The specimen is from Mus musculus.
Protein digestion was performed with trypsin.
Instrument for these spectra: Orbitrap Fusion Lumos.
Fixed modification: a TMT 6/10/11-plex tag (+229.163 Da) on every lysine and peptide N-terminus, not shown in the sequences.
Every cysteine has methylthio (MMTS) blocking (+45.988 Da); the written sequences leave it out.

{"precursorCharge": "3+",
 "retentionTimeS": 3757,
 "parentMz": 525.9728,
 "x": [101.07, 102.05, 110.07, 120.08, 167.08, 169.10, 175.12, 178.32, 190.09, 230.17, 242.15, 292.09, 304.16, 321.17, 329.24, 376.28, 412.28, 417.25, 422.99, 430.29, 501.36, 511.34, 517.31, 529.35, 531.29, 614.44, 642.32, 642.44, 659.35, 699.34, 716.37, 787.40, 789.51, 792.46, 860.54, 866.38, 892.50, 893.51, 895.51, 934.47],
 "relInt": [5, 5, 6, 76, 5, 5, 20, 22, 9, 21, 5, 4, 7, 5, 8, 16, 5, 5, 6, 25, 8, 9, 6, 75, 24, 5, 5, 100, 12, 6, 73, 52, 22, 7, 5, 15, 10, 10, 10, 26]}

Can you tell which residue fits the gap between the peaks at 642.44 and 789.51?
The gap is 147.07, which matches phenylalanine (F), residue mass 147.07.

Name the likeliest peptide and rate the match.
- VTVLFAGQNIER	99%

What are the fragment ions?
642.44 b4, 120.08 imm. F, 529.35 b3, 716.37 y6, 787.40 y7, 934.47 y8, 430.29 b2, 531.29 y4, 789.51 b5, 230.17 intact tag, 175.12 y1, 659.35 y5, 511.34 b3-H2O, 501.36 a3, 329.24 b1, 304.16 y2, 699.34 y6-NH3, 417.25 y3, 412.28 b2-H2O, 101.07 imm. Q, 614.44 a4, 102.05 imm. E, 860.54 b6, 321.17 y5-H2O^2, 642.32 y5-NH3

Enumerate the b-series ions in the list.
b1, b2, b3, b4, b5 and b6.

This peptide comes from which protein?
Filamin-C (Flnc, Q8VHX6), residues 351 to 362.